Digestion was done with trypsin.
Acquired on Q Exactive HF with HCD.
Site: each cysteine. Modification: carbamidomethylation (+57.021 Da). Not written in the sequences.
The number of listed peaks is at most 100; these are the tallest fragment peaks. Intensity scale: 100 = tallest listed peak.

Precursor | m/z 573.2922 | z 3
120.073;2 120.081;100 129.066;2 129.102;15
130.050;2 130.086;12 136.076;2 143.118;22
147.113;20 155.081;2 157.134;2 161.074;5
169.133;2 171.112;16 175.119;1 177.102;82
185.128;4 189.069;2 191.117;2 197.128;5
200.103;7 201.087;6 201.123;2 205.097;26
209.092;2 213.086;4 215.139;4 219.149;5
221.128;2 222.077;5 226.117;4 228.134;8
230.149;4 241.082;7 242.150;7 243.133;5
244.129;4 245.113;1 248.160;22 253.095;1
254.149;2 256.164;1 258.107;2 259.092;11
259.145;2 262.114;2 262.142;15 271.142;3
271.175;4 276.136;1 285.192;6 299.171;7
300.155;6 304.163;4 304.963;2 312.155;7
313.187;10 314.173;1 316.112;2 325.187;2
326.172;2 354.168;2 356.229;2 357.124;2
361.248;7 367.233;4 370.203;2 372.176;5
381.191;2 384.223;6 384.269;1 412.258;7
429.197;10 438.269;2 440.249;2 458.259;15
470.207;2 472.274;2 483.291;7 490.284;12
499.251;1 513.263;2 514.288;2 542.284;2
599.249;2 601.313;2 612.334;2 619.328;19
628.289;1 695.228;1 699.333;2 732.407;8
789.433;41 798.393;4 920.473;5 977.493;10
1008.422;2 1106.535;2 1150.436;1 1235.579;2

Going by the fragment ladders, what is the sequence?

The precursor at m/z 573.2922, charge 3+, has a neutral mass of 1716.855 Da.

y series, read from the C-terminus, beginning at water plus a proton (19.018):
y1 147.113: +128.095 = K
y2 248.160: +101.047 = T
y3 361.248: +113.088 = L/I
y4 490.284: +129.036 = E
y5 619.328: +129.044 = E
y6 732.407: +113.079 = L/I
y7 789.433: +57.026 = G
y8 920.473: +131.040 = M
y9 977.493: +57.020 = G
y10 1106.535: +129.042 = E
y11 1235.579: +129.044 = E
From the final y ion to the whole peptide (MH+): 482.28 = unidentified residues

b-ion series, N-terminus onward, starting at 1.007 (a proton):
b2 171.112: +170.105 = perhaps A + V, or G + L/I (order unknown)
b3 228.134: +57.022 = G
b4 299.171: +71.037 = A
b5 412.258: +113.087 = L/I
b6 483.291: +71.033 = A
b7 612.334: +129.043 = E
b9 798.393: +186.059 = perhaps A + D, or E + G (order unknown)

The steps fix (170.105 Da)GALAEEGMGLEELTK, where a mass stands for residues that they leave open. Any L could be I.

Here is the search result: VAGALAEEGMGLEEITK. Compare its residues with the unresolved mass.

170.105 = VA (calculated 170.106)
Total: 1716.860 Da calculated, 1716.855 Da from the precursor.

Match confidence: 99%
Peak labels: 147.113 y1+ | 248.160 y2+ | 361.248 y3+ | 490.284 y4+ | 619.328 y5+ | 732.407 y6+ | 789.433 y7+ | 920.473 y8+ | 977.493 y9+ | 1106.535 y10+ | 1235.579 y11+ | 171.112 b2+ | 228.134 b3+ | 299.171 b4+ | 412.258 b5+ | 483.291 b6+ | 612.334 b7+ | 798.393 b9+ | 129.102 y1-H2O+ | 130.086 y1-NH3+ | 230.149 y2-H2O+ | 472.274 y4-H2O+ | 601.313 y5-H2O+ | 143.118 a2+ | 271.175 a4+ | 200.103 int AGA | 242.150 int GAL | 256.164 int ALA | 300.155 int GLE | 313.187 int AGAL | 314.173 int LAE | 316.112 int EEG | 354.168 int LEE-H2O | 372.176 int LEE | 429.197 int GLEE